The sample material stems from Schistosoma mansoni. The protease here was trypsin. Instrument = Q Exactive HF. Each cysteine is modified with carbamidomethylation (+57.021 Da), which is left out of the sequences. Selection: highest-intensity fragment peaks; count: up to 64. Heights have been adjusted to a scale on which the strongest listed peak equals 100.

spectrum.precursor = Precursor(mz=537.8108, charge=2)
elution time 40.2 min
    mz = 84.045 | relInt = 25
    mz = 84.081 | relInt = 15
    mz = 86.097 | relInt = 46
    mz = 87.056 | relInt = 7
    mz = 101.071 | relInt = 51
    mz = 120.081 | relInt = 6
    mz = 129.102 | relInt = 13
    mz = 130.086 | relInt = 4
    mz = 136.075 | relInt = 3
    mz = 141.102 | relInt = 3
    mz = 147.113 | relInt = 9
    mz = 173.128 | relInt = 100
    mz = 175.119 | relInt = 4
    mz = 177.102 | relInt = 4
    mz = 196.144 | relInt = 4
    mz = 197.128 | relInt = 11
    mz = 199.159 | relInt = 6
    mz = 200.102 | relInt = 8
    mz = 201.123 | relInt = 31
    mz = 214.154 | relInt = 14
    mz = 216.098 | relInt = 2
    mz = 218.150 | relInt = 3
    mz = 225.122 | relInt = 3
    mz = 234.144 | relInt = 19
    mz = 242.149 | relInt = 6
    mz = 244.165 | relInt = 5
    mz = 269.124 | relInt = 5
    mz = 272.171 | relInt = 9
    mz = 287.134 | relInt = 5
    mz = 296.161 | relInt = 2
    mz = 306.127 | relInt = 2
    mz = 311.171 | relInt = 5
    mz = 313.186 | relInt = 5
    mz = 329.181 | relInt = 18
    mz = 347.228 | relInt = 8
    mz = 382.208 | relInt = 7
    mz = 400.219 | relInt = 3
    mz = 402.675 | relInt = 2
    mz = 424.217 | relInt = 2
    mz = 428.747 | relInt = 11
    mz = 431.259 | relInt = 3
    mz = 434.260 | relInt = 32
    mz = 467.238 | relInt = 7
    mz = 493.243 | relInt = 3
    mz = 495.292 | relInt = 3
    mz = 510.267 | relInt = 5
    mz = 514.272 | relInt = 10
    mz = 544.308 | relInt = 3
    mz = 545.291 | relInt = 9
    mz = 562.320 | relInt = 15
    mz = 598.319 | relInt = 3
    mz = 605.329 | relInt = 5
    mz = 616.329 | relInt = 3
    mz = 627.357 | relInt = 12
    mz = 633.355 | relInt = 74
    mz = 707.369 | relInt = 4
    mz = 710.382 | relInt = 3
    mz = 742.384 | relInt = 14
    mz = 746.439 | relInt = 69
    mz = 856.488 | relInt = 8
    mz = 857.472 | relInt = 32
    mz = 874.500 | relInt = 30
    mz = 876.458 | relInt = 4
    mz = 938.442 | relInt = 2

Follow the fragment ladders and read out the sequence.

Precursor m/z 537.8108, charge 2+, neutral mass 1073.607 Da.

y ladder (C-terminus first), start = water + proton (19.018):
y1 147.113: +128.095 = K
y2 234.144: +87.031 = S
y3 347.228: +113.084 = L/I
y4 434.260: +87.032 = S
y5 562.320: +128.060 = Q
y6 633.355: +71.035 = A
y7 746.439: +113.084 = L/I
y8 874.500: +128.061 = Q
Going from the last y ion to the whole peptide (MH+): 200.11 = a gap, perhaps L/I + S, or T + V

b series, read from the N-terminus, beginning at a proton (1.007):
b2 201.123: +200.116 = a gap, perhaps L/I + S, or T + V
b3 329.181: +128.058 = Q

That gives {200.116}QLAQSLSK; these steps do not settle the rest. Mass does not tell L from I, so L stands for either.

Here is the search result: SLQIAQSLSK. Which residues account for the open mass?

200.116 = SL (calculated 200.116)
Total: 1073.608 Da calculated, 1073.607 Da from the precursor.

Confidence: 0.99
What each peak is: 147.113 (y1) | 234.144 (y2) | 347.228 (y3) | 434.260 (y4) | 562.320 (y5) | 633.355 (y6) | 746.439 (y7) | 874.500 (y8) | 201.123 (b2) | 329.181 (b3) | 129.102 (y1-H2O) | 130.086 (y1-NH3) | 544.308 (y5-H2O) | 545.291 (y5-NH3) | 616.329 (y6-NH3) | 856.488 (y8-H2O) | 857.472 (y8-NH3) | 428.747 (y8-H2O++) | 311.171 (b3-H2O) | 495.292 (b5-H2O) | 710.382 (b7-H2O) | 173.128 (a2) | 200.102 (AQ internal) | 214.154 (LQ-CO internal) | 216.098 (QS internal) | 242.149 (LQ internal) | 269.124 (AQS-H2O internal) | 287.134 (AQS internal) | 313.186 (QIA internal) | 400.219 (IAQS internal) | 84.045 (Q-NH3 immonium) | 84.081 (K-NH3 immonium) | 86.097 (L/I immonium) | 101.071 (Q immonium)